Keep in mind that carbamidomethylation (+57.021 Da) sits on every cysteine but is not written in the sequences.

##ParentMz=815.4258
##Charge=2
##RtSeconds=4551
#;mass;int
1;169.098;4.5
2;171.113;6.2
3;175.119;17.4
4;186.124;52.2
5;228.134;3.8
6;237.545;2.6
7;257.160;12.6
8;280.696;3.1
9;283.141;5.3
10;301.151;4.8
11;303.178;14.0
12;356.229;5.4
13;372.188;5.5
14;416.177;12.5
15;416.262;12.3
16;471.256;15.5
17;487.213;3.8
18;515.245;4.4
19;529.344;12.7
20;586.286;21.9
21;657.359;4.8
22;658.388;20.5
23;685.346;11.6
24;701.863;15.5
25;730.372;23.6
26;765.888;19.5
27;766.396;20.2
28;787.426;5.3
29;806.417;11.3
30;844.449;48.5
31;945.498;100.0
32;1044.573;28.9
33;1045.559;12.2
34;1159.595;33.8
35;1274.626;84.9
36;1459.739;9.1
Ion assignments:
  945.498 y8
  1274.626 y11
  186.124 GK internal
  844.449 y7
  1159.595 y10
  1044.573 y9
  730.372 y13++
  586.286 b6
  658.388 y5
  766.396 y14++ 13C
  765.888 y14++
  175.119 y1
  471.256 b5
  701.863 y12++
  303.178 y2
  529.344 y4
  257.160 AGK internal
  416.177 GKDD internal
  416.262 y3
  685.346 b7
  806.417 prec-H2O++
  1459.739 y13
  171.113 b2
  372.188 AGKD internal
  356.229 b4
  787.426 y6
  301.151 GKD internal
  657.359 a7
  228.134 b3
Candidate: VAGKDDVTGEELIQR
Reliability: 99%
Not ruled out: none
Formula: C68H116N20O26
Intensity explained: 95%
Cleavages seen: 14 of 14
Protein: Adenylate kinase (adk, Q9HXV4)
Location: 142-156
Organism: Pseudomonas aeruginosa
Observed mass: 1628.837 Da
Order not fixed by the main ion series: none

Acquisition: This one is from Pseudomonas aeruginosa PAO1. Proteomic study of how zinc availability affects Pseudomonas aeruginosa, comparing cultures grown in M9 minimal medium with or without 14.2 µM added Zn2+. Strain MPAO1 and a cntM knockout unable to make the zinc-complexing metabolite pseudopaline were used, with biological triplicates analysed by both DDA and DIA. Conditions of this sample: material: cells; medium: M9 minimal medium; time: 16 h (mid-log phase). Protease for the digest: trypsin. Instrument used: Q Exactive.